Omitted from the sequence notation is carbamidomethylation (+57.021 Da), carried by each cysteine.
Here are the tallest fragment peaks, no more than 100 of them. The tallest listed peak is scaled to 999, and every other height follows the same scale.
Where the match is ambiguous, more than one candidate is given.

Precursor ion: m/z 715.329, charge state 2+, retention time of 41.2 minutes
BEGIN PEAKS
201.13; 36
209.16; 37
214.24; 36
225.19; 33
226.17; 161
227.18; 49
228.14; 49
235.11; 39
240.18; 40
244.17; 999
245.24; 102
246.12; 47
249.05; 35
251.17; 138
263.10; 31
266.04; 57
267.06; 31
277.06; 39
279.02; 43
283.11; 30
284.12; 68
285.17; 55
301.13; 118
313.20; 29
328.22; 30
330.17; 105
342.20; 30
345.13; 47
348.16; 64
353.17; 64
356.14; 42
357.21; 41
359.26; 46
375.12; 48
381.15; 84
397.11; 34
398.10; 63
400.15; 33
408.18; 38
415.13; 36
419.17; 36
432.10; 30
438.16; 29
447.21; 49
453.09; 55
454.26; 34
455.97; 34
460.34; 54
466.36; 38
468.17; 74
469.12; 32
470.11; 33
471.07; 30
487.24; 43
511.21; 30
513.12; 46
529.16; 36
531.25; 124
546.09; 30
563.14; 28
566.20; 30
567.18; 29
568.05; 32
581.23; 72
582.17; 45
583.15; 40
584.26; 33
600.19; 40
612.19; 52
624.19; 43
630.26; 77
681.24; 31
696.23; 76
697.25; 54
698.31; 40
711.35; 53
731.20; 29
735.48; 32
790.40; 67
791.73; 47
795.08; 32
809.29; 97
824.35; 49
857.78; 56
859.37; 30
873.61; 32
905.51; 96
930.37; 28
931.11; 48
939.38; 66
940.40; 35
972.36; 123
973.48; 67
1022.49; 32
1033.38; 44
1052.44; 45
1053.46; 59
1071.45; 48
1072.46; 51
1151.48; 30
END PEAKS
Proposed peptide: MFEYQMNELPK
How sure: 0.99
Mods: none
Matched intensity: 27%
Cleavages seen: 5 of 10
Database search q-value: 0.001
Observed mass: 1428.643 Da
Residues whose order the peaks leave open: M1-F2, Q5-M6, N7-L9, P10-K11
Peak annotations: y_2 (244.17) | y_5^2 (301.13) | y_7 (859.37) | y_8 (1022.49) | y_9 (1151.48) | b_2 (279.02) | b_3 (408.18) | y_2-H2O (226.17) | b_5-H2O (681.24) | a_2 (251.17)

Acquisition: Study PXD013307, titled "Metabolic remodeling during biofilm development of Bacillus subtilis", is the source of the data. The biological source of the sample is Bacillus subtilis subsp. subtilis NCIB 3610 = ATCC 6051 = DSM 10. Sample details: strain: NCIB 3610; material: pellicle biofilm cells; time: 28 h. Digested with trypsin. Peptides were fragmented with HCD. Fragment m/z values are accurate only to about 0.5.